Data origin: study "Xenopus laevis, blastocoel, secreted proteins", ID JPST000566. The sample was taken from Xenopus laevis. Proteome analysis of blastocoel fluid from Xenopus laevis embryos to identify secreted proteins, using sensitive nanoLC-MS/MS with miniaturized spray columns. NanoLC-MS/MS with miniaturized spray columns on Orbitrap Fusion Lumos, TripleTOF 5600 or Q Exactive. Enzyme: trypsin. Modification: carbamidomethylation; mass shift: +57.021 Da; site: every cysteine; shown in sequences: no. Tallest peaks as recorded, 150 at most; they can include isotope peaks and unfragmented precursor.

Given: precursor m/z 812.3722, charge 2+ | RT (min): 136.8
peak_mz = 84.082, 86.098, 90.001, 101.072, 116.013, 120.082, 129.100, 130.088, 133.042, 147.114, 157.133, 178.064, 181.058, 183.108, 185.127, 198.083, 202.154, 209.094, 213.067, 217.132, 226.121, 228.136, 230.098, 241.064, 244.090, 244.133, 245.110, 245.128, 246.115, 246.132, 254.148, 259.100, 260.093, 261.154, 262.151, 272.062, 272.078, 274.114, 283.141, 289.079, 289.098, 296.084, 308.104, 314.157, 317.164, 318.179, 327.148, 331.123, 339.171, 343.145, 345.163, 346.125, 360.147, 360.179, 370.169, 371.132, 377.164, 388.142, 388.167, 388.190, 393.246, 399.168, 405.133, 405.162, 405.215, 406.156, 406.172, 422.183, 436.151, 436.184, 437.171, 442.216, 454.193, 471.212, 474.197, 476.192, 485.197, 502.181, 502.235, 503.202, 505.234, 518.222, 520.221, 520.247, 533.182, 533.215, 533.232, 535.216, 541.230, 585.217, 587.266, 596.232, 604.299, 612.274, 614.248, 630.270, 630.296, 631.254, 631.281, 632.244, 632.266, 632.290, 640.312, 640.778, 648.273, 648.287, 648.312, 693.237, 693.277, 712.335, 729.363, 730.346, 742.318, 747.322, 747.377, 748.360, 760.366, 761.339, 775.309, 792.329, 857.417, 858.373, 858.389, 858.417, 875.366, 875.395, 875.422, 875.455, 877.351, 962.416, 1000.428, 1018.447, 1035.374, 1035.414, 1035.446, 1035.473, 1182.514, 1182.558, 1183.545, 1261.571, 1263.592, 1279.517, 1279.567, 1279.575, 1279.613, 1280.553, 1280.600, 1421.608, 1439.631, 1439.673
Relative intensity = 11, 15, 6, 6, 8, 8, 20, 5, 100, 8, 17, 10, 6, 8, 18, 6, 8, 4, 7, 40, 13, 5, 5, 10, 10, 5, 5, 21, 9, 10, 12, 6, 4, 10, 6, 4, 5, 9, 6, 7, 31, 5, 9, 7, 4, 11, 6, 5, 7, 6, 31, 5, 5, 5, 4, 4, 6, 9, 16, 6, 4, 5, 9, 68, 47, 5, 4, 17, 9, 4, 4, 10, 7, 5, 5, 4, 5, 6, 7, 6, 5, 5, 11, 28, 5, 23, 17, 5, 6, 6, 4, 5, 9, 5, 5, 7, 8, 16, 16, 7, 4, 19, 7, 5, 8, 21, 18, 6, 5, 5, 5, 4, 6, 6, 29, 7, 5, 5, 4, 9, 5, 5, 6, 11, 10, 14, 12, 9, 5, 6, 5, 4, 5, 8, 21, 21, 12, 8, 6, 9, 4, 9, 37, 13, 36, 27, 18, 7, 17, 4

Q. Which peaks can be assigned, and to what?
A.
m/z 147.11: y1
m/z 261.15: y2
m/z 318.18: y3
m/z 405.22: y4
m/z 520.25: y5
m/z 648.29: y6
m/z 747.38: y7
m/z 875.42: y8
m/z 1035.45: y9
m/z 518.22: y9++
m/z 1182.51: y10
m/z 1279.58: y11
m/z 640.31: y11++
m/z 1439.63: y12
m/z 185.13: b2
m/z 345.16: b3
m/z 442.22: b4
m/z 877.35: b7
m/z 129.10: y1-H2O
m/z 130.09: y1-NH3
m/z 244.13: y2-NH3
m/z 388.19: y4-NH3
m/z 502.24: y5-H2O
m/z 503.20: y5-NH3
m/z 630.30: y6-H2O
m/z 631.28: y6-NH3
m/z 729.36: y7-H2O
m/z 730.35: y7-NH3
m/z 857.42: y8-H2O
m/z 858.39: y8-NH3
m/z 1018.45: y9-NH3
m/z 1261.57: y11-H2O
m/z 1421.61: y12-H2O
m/z 327.15: b3-H2O
m/z 157.13: a2
m/z 317.16: a3
m/z 260.09: internal DSG
m/z 331.12: internal QDS
m/z 388.14: internal QDSG
m/z 388.17: internal CQV
m/z 405.16: internal CPF
m/z 533.22: internal PFCQ
m/z 632.29: internal PFCQV
m/z 84.08: imm K-NH3
m/z 86.10: imm L/I
m/z 101.07: imm Q
m/z 120.08: imm F
m/z 133.04: imm C(cam)
m/z 406.17: internal CPF iso1
m/z 1280.60: y11 iso1

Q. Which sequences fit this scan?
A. {"ALCPFCQVQDSGNK": "99%"}

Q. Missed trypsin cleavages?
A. Count: 0.

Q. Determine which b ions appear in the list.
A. b2, b3, b4 and b7.

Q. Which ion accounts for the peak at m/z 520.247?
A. m/z: 520.247 | Ion: y5 | Description: the last 5 residues (DSGNK), charge 1+